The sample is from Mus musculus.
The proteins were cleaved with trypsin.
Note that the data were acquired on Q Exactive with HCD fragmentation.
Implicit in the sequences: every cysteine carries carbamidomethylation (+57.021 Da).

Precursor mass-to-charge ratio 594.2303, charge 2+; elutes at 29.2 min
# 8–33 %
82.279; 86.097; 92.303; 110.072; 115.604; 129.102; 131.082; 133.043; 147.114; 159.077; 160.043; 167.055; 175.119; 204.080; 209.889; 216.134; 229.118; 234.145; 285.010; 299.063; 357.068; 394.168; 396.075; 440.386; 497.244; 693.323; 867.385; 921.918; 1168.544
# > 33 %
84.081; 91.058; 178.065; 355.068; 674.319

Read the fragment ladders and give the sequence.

The precursor ion (m/z 594.2303, charge 2+) has a neutral mass of 1186.446 Da.

Take water plus a proton (19.018) as the start and read the y series from the C-terminus:
y1 147.114: +128.096 = K
y2 234.145: +87.031 = S
y3 394.168: +160.023 = C(+57.02)
y(n) 693.323: +299.155 = a gap that may be L/I + W (this step gives no order)
y(n) 867.385: +174.062 = maybe S + S
Going from the last y ion to the whole peptide (MH+): 320.07 = maybe C(+57.02) + C(+57.02)

Putting the steps together: <gap 320.07><gap 174.062><gap 299.155>CSK. This is not a full sequence.

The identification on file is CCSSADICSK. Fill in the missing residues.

C[Carbamidomethyl]C[Carbamidomethyl] accounts for the 320.07 gap (calc. 320.061).
SS accounts for the 174.062 gap (calc. 174.064).
ADI accounts for the 299.155 gap (calc. 299.148).
Whole peptide: calculated 1186.442 Da, measured 1186.446.

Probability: 0.99
Fragment annotation: 84.081 -> Imm-K-NH3, 129.102 -> y(1)-H2O, 234.145 -> y(2), 86.097 -> Imm-L/I, 133.043 -> a(1), 867.385 -> y(8), 394.168 -> y(3), 693.323 -> y(6), 147.114 -> y(1), 216.134 -> y(2)-H2O